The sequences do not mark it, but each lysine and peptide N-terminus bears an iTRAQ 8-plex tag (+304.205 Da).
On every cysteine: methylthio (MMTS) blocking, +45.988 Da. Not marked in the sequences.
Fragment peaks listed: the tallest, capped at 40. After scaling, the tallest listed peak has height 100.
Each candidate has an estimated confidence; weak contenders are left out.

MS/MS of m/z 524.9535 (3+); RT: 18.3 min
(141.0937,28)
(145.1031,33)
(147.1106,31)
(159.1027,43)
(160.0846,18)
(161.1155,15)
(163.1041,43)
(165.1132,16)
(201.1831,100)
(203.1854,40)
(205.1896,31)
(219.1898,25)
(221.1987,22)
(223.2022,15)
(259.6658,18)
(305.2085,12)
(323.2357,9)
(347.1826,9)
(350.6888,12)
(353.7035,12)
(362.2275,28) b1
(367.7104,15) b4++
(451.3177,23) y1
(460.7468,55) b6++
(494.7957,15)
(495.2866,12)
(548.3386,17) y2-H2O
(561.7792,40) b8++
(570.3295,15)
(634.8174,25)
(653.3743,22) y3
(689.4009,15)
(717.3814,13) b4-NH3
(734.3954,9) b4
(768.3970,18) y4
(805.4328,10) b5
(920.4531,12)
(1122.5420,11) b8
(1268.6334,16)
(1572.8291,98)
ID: GRSEADSDK
Reliability: high, 98%
Lower-ranked matches: none found
Molecular formula: C50[13C]14H109N19[15N]2O24
Mass error: +1.4 ppm
Matched intensity: 26%
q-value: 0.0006
Observed mass: 1571.839 Da

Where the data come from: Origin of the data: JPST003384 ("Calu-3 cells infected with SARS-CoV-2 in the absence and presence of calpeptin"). The sample originates from Homo sapiens. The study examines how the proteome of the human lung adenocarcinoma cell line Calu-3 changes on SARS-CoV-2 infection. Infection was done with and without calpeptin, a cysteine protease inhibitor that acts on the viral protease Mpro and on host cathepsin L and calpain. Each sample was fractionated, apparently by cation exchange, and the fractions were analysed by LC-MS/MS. The sample: strain: Calu-3; material: cells. Proteins were proteolysed with trypsin. Data acquired on TripleTOF 5600.